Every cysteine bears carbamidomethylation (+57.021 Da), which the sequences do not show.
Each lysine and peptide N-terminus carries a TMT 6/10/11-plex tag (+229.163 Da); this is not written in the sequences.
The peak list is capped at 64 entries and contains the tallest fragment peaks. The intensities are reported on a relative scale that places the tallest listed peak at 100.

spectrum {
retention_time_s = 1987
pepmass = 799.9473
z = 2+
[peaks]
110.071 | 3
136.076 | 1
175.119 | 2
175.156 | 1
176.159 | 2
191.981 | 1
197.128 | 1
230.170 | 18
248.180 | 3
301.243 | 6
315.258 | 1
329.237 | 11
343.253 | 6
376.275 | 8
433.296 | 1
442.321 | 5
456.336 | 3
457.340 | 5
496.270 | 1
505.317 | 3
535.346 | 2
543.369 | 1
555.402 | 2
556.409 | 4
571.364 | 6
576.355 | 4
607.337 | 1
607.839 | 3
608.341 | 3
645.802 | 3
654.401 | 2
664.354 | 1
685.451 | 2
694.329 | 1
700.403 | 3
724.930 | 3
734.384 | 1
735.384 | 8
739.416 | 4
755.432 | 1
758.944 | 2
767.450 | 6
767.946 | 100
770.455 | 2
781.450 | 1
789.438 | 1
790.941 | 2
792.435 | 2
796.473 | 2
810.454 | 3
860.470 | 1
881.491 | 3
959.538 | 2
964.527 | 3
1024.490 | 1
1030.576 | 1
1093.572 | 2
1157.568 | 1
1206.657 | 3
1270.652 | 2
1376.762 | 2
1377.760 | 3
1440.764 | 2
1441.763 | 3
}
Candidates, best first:
1. VLEM[Oxidation]AAYAEK (99%)
Monoisotopic mass: 1597.8791 Da
Explained intensity: 68%
Cleavages seen: 9 of 9
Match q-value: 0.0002
Organism: Oceanidesulfovibrio marinus
Precursor neutral mass: 1597.880 Da
Fragment matches:
376.275 → y1
505.317 → y2
576.355 → y3
739.416 → y4
810.454 → y5
881.491 → y6
1157.568 → y8
1270.652 → y9
329.237 → b1
442.321 → b2
571.364 → b3
789.438 → b5
860.470 → b6
964.527 → y7-CH4SO
1093.572 → y8-CH4SO
1206.657 → y9-CH4SO
654.401 → b4-CH4SO
796.473 → b6-CH4SO
959.538 → b7-CH4SO
1030.576 → b8-CH4SO
301.243 → a1
543.369 → a3
767.946 → p-CH4SO 2+
790.941 → p-H2O 2+
136.076 → imm Y
230.170 → whole tag

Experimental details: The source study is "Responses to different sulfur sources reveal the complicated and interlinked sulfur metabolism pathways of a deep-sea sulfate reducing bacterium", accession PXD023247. This one is from Oceanidesulfovibrio marinus. The sample: run type: fraction series; strain: CS1; material: cells. Proteins were cut into peptides with trypsin. Instrument: Q Exactive Plus; fragmentation: HCD.